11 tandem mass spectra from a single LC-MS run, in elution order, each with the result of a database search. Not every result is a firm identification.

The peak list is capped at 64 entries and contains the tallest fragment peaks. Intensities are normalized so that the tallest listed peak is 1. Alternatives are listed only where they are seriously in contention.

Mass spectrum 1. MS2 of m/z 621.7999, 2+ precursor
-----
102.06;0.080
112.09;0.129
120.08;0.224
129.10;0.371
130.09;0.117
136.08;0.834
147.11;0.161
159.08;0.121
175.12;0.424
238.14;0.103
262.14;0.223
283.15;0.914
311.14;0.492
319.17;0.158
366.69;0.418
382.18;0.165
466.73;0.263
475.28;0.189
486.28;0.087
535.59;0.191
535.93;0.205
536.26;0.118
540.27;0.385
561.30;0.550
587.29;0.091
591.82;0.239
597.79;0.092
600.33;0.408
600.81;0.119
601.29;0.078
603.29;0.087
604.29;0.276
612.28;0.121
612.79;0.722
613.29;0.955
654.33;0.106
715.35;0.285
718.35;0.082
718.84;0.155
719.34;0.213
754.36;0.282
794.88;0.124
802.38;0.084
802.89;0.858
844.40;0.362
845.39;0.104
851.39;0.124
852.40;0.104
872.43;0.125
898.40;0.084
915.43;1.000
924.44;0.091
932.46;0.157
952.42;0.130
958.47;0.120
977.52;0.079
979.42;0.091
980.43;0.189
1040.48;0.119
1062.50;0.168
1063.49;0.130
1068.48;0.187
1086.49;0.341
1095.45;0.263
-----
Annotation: 175.12 is y1+ +R; 319.17 is y3+ +GS; 475.28 is y4+ +R; 366.69 is y6++ +QE; 932.46 is y8+ +AE; 466.73 is y8++; 540.27 is y9++ +F; 311.14 is b2+ +YF; 382.18 is b3+ +A; 924.44 is b7+; 1068.48 is b9+ +GS; 587.29 is y5-NH3+; 715.35 is y6-NH3+; 844.40 is y7-NH3+; 915.43 is y8-NH3+; 1062.50 is y9-NH3+; 283.15 is a2+; 1040.48 is a9+; 612.79 is p-H2O++; 613.29 is p-NH3++; 102.06 is immonium E; 112.09 is immonium R-NH3; 120.08 is immonium F; 136.08 is immonium Y
Putative peptide: YFAEQERGSR
Estimated confidence: 0.99
Lower-ranked matches: none in contention
Mass error: +5.1 ppm | Bonds covered: 7 of 9 | Precursor neutral mass: 1241.585 Da | Order not fixed by the main ion series: Q5-E6, G8-S9

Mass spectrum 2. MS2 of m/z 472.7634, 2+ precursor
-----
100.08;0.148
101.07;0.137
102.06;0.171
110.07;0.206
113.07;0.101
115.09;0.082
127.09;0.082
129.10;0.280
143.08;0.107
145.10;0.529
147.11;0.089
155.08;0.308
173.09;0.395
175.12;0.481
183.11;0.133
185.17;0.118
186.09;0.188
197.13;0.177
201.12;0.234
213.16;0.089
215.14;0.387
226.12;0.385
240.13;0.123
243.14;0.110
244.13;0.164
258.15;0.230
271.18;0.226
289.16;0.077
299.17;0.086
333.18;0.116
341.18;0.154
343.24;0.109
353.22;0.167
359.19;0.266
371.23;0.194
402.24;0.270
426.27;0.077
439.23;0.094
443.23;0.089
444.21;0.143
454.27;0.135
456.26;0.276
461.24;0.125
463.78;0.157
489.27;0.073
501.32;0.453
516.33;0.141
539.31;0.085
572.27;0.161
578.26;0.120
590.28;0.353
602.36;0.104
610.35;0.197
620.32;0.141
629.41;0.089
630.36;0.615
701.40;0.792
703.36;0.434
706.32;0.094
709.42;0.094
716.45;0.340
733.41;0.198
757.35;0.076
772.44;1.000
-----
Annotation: 175.12 is y1+ +R; 289.16 is y2+ +N; 402.24 is y3+ +I; 501.32 is y4+ +V; 630.36 is y5+ +E; 701.40 is y6+ +A; 772.44 is y7+ +A; 173.09 is b2+ +AT; 244.13 is b3+ +A; 444.21 is b5+ +AE; 155.08 is b2-H2O+; 226.12 is b3-H2O+; 145.10 is a2+; 115.09 is int. AA-CO; 143.08 is int. AA; 185.17 is int. VI-CO; 213.16 is int. VI; 102.06 is immonium E
Putative peptide: ATAAEVINR
Estimated confidence: 0.99
Lower-ranked matches: none in contention
Mass error: +3.8 ppm | Bonds covered: 7 of 8 | Precursor neutral mass: 943.512 Da | Order not fixed by the main ion series: A1-T2

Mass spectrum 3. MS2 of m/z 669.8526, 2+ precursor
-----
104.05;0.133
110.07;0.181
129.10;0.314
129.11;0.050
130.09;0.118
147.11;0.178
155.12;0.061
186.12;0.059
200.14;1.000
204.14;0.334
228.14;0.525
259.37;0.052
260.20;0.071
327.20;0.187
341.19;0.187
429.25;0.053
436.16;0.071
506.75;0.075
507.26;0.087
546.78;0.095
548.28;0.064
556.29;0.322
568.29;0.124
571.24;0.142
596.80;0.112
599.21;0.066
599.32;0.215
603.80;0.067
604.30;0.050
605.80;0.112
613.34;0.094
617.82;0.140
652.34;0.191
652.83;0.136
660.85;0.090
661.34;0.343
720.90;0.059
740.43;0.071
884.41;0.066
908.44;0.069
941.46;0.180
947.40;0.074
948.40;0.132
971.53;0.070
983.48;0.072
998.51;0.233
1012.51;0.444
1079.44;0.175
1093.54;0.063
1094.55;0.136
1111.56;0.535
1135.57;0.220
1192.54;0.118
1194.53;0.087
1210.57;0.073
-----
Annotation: 147.11 is y1+ +K; 204.14 is y2+ +G; 341.19 is y3+ +H; 941.46 is y7+; 1012.51 is y8+ +A; 506.75 is y8++; 1111.56 is y9+ +V; 556.29 is y9++; 228.14 is b2+ +NI; 327.20 is b3+ +V; 740.43 is b6+ +AWR; 998.51 is b8+ +EE; 1135.57 is b9+ +H; 568.29 is b9++; 596.80 is b10++ +G; 129.10 is y1-H2O+; 130.09 is y1-NH3+; 186.12 is y2-H2O+; 1094.55 is y9-NH3+; 200.14 is a2+; 660.85 is p-H2O++; 661.34 is p-NH3++; 110.07 is immonium H; 129.11 is immonium R; 507.26 is y8++ iso1
Putative peptide: NIVAWREEHGK
Estimated confidence: 0.99
Lower-ranked matches: none in contention
Mass error: +4.9 ppm | Bonds covered: 7 of 10 | Precursor neutral mass: 1337.691 Da | Order not fixed by the main ion series: N1-I2, W5-R6

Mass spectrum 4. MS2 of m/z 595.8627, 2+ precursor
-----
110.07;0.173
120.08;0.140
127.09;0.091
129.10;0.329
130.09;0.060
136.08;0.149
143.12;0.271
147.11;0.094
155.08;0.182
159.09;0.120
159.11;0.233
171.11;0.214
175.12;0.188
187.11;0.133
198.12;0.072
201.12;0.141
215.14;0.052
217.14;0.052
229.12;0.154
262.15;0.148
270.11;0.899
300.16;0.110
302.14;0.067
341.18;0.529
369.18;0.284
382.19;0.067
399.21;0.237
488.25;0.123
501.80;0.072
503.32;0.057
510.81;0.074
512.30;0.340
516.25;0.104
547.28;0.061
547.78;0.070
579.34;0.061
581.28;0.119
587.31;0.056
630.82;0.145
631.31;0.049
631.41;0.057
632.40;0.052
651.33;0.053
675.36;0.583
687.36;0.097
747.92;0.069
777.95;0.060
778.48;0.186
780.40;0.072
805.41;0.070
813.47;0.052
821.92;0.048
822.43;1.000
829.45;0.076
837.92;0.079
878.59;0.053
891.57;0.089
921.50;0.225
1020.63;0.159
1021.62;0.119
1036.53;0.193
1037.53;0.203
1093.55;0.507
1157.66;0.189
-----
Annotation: 147.11 is y1+ +K; 503.32 is y5+; 631.41 is y6+ +K; 778.48 is y7+ +F; 891.57 is y8+ +L; 1020.63 is y9+ +E; 510.81 is y9++; 171.11 is b2+ +AV; 300.16 is b3+ +E; 129.10 is y1-H2O+; 130.09 is y1-NH3+; 501.80 is y9-H2O++; 143.12 is a2+; 120.08 is immonium F
Putative peptide: AVELFKSLGVK
Estimated confidence: 0.90
Lower-ranked matches: none in contention
Mass error: +3.2 ppm | Bonds covered: 6 of 10 | Precursor neutral mass: 1189.711 Da | Order not fixed by the main ion series: A1-V2, S7-V10

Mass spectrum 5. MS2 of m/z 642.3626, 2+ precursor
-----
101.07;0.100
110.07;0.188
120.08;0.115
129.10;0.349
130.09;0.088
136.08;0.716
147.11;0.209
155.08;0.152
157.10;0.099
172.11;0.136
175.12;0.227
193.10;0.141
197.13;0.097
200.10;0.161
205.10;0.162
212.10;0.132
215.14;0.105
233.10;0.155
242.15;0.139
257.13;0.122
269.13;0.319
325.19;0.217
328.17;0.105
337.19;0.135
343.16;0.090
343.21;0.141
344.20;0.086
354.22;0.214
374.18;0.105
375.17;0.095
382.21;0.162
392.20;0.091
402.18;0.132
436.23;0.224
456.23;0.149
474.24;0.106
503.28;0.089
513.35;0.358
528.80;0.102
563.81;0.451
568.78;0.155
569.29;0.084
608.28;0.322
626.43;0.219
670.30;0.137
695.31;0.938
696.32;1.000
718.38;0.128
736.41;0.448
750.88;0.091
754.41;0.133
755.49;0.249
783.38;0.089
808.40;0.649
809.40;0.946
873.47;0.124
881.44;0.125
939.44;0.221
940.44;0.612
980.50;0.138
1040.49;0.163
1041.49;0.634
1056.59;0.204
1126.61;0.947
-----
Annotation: 175.12 is y1+ +R; 513.35 is y4+ +PLK; 626.43 is y5+ +I; 755.49 is y6+ +E; 1056.59 is y8+ +DW; 528.80 is y8++; 343.16 is b4+; 101.07 is a2+
Putative peptide: AGVDWEIPLKR
Estimated confidence: 0.90
Lower-ranked matches: none in contention
Mass error: +5.7 ppm | Bonds covered: 6 of 10 | Precursor neutral mass: 1282.711 Da | Order not fixed by the main ion series: A1-V3, P8-K10
Another precursor seems to contribute: AGITMISGDFNR/2 at m/z 641.32, with 242.15 is b3+; 436.23 is y3+; 474.24 is b5+; 608.28 is y5+; 695.31 is y6+; 808.40 is y7+; 939.44 is y8+; 1040.49 is y9+

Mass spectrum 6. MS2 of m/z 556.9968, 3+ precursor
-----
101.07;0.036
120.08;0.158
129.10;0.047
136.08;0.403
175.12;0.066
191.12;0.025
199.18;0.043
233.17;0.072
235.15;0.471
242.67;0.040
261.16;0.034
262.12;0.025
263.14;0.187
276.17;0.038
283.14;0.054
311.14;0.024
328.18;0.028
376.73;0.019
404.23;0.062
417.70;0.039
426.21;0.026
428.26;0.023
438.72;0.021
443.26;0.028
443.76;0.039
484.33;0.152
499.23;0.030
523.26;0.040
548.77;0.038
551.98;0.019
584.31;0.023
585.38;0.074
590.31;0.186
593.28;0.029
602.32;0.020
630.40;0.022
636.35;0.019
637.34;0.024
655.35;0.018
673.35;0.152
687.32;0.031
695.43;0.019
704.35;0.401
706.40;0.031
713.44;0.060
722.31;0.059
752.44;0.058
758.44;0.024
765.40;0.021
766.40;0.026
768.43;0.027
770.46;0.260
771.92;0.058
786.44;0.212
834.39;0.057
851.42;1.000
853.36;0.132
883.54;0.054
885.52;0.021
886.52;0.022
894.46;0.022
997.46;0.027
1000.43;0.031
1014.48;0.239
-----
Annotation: 175.12 is y1+ +R; 484.33 is y4+ +PVI; 242.67 is y4++; 585.38 is y5+ +T; 713.44 is y6+ +Q; 770.46 is y7+ +G; 883.54 is y8+ +I; 602.32 is b6+; 673.35 is b7+ +A; 786.44 is b8+ +L; 695.43 is y6-H2O+; 752.44 is y7-H2O+; 376.73 is y7-H2O++; 584.31 is b6-H2O+; 655.35 is b7-H2O+; 328.18 is b7-H2O++; 768.43 is b8-H2O+; 758.44 is a8+; 101.07 is immonium Q
Putative peptide: KADSVTALIGQTPVIR
Estimated confidence: 0.99
Lower-ranked matches: none in contention
Mass error: +6.9 ppm | Bonds covered: 8 of 15 | Precursor neutral mass: 1667.969 Da | Order not fixed by the main ion series: K1-T6, P13-I15
Another precursor seems to contribute: VYFNWQTR/2 at m/z 557.28, with 263.14 is b2+; 276.17 is y2+; 404.23 is y3+; 590.31 is y4+; 704.35 is y5+; 851.42 is y6+; 1014.48 is y7+

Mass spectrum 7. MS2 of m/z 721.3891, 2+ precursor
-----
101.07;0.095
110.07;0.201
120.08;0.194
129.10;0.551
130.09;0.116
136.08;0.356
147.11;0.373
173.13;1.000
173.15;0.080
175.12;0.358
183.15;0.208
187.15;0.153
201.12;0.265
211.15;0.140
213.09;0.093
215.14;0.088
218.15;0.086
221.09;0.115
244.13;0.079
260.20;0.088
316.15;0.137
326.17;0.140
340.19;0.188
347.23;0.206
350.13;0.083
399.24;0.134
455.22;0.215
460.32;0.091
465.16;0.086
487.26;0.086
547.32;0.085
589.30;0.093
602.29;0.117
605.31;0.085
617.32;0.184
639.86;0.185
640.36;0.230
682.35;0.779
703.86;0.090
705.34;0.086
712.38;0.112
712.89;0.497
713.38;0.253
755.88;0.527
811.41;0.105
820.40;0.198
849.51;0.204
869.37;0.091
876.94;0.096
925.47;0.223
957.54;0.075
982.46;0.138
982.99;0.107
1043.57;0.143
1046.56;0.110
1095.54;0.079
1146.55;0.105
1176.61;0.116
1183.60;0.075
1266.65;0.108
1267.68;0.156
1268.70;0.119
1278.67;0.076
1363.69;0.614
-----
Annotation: 147.11 is y1+ +K; 260.20 is y2+ +L; 347.23 is y3+ +S; 460.32 is y4+ +I; 849.51 is y7+ +FEI; 639.86 is y11++; 221.09 is b2+ +YG; 350.13 is b3+ +E; 465.16 is b4+ +D; 869.37 is b7+ +KFE; 982.46 is b8+ +I; 1095.54 is b9+ +I; 129.10 is y1-H2O+; 130.09 is y1-NH3+; 712.38 is p-H2O++; 120.08 is immonium F; 136.08 is immonium Y; 640.36 is y11++ iso1
Putative peptide: YGEDKFEIISLK
Estimated confidence: 0.99
Lower-ranked matches: none in contention
Mass error: +9.4 ppm | Bonds covered: 10 of 11 | Precursor neutral mass: 1440.764 Da | Order not fixed by the main ion series: F6-E7
Another precursor seems to contribute: TVDPLEFPGYSEKIDGAQAK/3 at m/z 722.37, with 201.12 is b2+; 218.15 is y2+; 316.15 is b3+; 589.30 is y6+; 1046.56 is y10+; 1363.69 is y13+

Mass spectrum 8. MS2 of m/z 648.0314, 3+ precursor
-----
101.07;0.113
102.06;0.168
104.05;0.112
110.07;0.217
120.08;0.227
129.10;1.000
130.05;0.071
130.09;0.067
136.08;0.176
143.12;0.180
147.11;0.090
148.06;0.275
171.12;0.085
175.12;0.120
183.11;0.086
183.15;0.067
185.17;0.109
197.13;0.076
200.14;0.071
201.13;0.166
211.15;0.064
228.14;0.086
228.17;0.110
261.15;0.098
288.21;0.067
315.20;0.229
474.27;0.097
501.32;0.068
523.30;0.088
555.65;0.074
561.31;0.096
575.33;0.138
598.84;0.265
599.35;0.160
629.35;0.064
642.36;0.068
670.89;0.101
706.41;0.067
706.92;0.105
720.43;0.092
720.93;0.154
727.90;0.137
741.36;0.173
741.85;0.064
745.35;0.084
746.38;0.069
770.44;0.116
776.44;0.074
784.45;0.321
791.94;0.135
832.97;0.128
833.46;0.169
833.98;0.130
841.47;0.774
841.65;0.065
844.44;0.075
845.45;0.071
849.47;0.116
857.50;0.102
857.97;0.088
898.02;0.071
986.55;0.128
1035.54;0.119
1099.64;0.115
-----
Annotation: 148.06 is y1+ +E; 261.15 is y2+ +I; 857.97 is y14++; 228.17 is b2+ +VK; 315.20 is b3+ +S; 670.89 is b11++; 720.43 is b12++ +V; 784.45 is b13++ +Q; 841.47 is b14++ +N; 898.02 is b15++ +I; 130.05 is y1-H2O+; 211.15 is b2-NH3+; 832.97 is b14-NH3++; 642.36 is p-NH3+++; 101.07 is immonium Q; 102.06 is immonium E; 720.93 is b12++ iso1; 833.46 is b14-NH3++ iso1
Putative peptide: VKSELEKIREQVQNIE
Estimated confidence: 0.90
Lower-ranked matches: none in contention
Mass error: +9.9 ppm | Bonds covered: 7 of 15 | Precursor neutral mass: 1941.072 Da | Order not fixed by the main ion series: V1-K2, E4-Q11

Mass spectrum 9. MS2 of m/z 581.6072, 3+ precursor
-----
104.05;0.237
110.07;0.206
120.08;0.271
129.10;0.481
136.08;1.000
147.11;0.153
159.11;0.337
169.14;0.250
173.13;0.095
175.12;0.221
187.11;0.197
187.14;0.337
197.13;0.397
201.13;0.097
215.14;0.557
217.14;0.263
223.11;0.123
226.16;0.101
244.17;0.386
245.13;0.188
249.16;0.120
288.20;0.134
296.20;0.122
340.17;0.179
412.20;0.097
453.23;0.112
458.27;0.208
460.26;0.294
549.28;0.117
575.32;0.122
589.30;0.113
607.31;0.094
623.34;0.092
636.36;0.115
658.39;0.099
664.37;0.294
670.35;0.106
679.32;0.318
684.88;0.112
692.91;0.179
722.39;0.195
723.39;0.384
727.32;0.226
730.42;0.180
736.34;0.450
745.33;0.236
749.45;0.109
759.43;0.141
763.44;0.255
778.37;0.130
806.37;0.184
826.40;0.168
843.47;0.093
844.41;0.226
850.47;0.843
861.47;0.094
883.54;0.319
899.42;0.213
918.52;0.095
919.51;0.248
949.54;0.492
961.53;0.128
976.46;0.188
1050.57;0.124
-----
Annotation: 175.12 is y1+ +R; 453.23 is y3+ +MF; 679.32 is y5+ +PE; 340.17 is y5++; 736.34 is y6+ +G; 899.42 is y7+ +Y; 745.33 is b6+; 844.41 is b7+ +V; 412.20 is b4-H2O+; 727.32 is b6-H2O+; 826.40 is b7-H2O+; 104.05 is immonium M; 120.08 is immonium F; 136.08 is immonium Y
Putative peptide: ESGRWEVYGPEMFR
Estimated confidence: 0.90
Lower-ranked matches: none in contention
Mass error: +6.6 ppm | Bonds covered: 6 of 13 | Precursor neutral mass: 1741.800 Da | Order not fixed by the main ion series: E1-E6, P10-E11, M12-F13
Another precursor seems to contribute: LTVSVSSFVPK/2 at m/z 582.34, with 147.11 is y1+; 215.14 is b2+; 244.17 is y2+; 664.37 is y6+; 763.44 is y7+; 850.47 is y8+; 949.54 is y9+

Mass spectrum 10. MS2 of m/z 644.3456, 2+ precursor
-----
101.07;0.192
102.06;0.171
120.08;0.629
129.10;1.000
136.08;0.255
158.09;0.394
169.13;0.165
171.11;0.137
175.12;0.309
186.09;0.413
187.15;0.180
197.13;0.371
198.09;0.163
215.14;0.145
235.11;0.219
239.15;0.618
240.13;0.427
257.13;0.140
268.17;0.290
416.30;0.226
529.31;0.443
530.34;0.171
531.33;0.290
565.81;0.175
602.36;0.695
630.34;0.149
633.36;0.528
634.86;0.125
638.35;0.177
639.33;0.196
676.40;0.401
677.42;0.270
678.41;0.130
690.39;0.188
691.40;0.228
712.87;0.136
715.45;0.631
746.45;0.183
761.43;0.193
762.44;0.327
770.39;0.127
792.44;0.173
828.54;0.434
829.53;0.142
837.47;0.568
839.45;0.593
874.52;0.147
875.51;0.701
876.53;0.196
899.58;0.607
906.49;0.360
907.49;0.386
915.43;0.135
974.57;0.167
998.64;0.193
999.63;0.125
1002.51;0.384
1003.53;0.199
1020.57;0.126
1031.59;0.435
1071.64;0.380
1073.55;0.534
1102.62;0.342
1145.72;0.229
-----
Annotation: 175.12 is y1+ +R; 529.31 is y5+; 839.45 is y7+ +YF; 1002.51 is y8+ +Y; 1073.55 is y9+ +A; 215.14 is b2+ +LT; 158.09 is y1-NH3+; 197.13 is b2-H2O+; 268.17 is b3-H2O+; 187.15 is a2+; 120.08 is immonium F; 136.08 is immonium Y
Putative peptide: LTAYYFPLGSR
Estimated confidence: 0.99
Lower-ranked matches: none in contention
Mass error: +8.3 ppm | Bonds covered: 5 of 10 | Precursor neutral mass: 1286.677 Da | Order not fixed by the main ion series: L1-T2, Y5-F6, P7-S10
Another precursor seems to contribute: QKPTNSEFVALLADKLR/3 at m/z 644.03, with 416.30 is y3+; 531.33 is y4+; 602.36 is y5+; 715.45 is y6+; 828.54 is y7+; 899.58 is y8+; 998.64 is y9+; 1145.72 is y10+

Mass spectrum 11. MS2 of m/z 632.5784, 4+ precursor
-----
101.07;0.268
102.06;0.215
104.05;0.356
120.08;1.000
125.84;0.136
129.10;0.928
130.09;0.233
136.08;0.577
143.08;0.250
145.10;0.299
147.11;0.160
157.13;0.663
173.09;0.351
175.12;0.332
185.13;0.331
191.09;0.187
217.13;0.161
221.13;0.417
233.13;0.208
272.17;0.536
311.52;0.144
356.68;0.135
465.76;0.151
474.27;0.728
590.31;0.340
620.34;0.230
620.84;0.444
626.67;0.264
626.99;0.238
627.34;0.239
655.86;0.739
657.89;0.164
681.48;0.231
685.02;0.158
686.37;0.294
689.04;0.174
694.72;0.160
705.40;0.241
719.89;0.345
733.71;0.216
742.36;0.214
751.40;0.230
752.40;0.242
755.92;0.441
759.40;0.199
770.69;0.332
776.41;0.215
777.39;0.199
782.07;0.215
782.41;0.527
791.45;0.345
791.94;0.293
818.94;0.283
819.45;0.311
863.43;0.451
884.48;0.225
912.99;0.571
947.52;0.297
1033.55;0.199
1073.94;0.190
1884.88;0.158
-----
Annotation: 175.12 is y1+ +R; 590.31 is y11++; 1033.55 is b9+; 101.07 is immonium Q; 102.06 is immonium E; 104.05 is immonium M; 120.08 is immonium F; 136.08 is immonium Y
Putative peptide: TTQMPVIYVISDALGETAEFVSR
Estimated confidence: 0.55
Lower-ranked matches: none in contention
Precursor neutral mass: 2526.284 Da

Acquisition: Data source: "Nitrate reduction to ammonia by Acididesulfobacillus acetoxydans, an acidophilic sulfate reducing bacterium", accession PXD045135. Taxon: Acididesulfobacillus acetoxydans. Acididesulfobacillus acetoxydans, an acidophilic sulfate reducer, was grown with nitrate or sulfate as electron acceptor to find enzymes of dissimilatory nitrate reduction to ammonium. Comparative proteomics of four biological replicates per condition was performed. For digestion, trypsin was used. Instrument used: Orbitrap Exploris 480. Fragmentation used: HCD.